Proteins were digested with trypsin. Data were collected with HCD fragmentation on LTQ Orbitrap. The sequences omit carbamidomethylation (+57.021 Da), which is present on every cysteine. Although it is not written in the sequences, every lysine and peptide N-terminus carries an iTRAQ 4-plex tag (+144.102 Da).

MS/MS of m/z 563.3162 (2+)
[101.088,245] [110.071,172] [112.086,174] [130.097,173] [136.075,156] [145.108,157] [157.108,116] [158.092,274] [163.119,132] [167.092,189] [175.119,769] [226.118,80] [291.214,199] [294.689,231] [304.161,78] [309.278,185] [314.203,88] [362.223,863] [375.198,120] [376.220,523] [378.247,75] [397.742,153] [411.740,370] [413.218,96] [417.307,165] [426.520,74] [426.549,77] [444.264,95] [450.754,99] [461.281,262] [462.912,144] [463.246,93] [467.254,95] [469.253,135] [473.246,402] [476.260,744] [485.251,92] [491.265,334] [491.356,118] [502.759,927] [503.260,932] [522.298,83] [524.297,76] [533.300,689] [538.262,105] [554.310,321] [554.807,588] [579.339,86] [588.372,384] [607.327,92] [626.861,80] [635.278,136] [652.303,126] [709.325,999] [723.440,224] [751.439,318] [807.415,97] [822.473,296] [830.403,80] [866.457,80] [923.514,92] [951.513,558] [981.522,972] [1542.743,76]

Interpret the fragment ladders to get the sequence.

Taking the precursor at m/z 563.3162 with its charge of 2+, we get a neutral mass of 1124.618 Da.

y-ion series, C-terminus onward, starting at 19.018 (water plus a proton):
y1 175.119: +156.101 = R
y2 304.161: +129.042 = E
y3 375.198: +71.037 = A
y4 538.262: +163.064 = Y
y5 652.303: +114.041 = N
y6 709.325: +57.022 = G
The last y ion falls 416.30 short of MH+, which corresponds to K(+144.10) with the terminal +144.10

b series, N-terminal end first, starting from the mass of a proton (1.007):
b1 417.307: +416.300 = K(+144.10) with the terminal +144.10
b3 588.372: +171.065 = possibly G + N (order not shown)
b4 751.439: +163.067 = Y
b5 822.473: +71.034 = A
b6 951.513: +129.040 = E
Step from the last b ion to MH+ less water: 156.10 = R

The matched peptide is KGNYAER, calculated mass 1124.618 Da.

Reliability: 99%
Marked peaks: 175.119: y(1); 304.161: y(2); 375.198: y(3); 538.262: y(4); 652.303: y(5); 709.325: y(6); 417.307: b(1); 588.372: b(3); 751.439: b(4); 376.220: b(4)²⁺; 822.473: b(5); 411.740: b(5)²⁺; 951.513: b(6); 476.260: b(6)²⁺; 157.108: y(1)-H2O; 158.092: y(1)-NH3; 635.278: y(5)-NH3; 467.254: b(6)-H2O²⁺; 723.440: a(4); 923.514: a(6); 554.310: prec-H2O²⁺; 554.807: prec-NH3²⁺; 112.086: imm R-NH3; 136.075: imm Y; 145.108: intact tag